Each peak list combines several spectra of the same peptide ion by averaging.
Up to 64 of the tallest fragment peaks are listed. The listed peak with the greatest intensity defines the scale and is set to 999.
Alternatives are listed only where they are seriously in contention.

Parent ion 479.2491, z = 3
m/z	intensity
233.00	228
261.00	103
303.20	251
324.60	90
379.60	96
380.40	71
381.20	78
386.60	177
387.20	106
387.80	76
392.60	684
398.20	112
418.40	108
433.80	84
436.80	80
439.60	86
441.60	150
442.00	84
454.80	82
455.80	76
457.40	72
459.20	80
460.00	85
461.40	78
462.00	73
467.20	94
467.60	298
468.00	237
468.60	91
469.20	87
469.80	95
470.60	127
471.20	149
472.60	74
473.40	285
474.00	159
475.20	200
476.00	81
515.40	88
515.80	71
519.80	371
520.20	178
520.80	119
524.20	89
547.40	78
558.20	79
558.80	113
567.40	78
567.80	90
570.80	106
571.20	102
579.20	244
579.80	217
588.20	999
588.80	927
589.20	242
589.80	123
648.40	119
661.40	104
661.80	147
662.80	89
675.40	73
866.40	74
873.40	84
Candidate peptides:
1) LFHATFATEDRK: 0.99
Modified residues: none | Formula: C65H98N18O19 | Monoisotopic mass: 1434.7256 Da | Share of listed intensity explained: 34%
Peak annotations: 303.20 y2, 418.40 y3, 547.40 y4, 648.40 y5, 866.40 y7, 433.80 y7(2+), 519.80 y9(2+), 588.20 y10(2+), 392.60 y10(3+), 661.80 y11(2+), 261.00 b2, 398.20 b3, 567.40 b10(2+), 473.40 p-H2O(3+)

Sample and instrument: Species sampled: Danio rerio. Fragmentation mode: CID. Expect fragment mass errors of up to 0.5 m/z.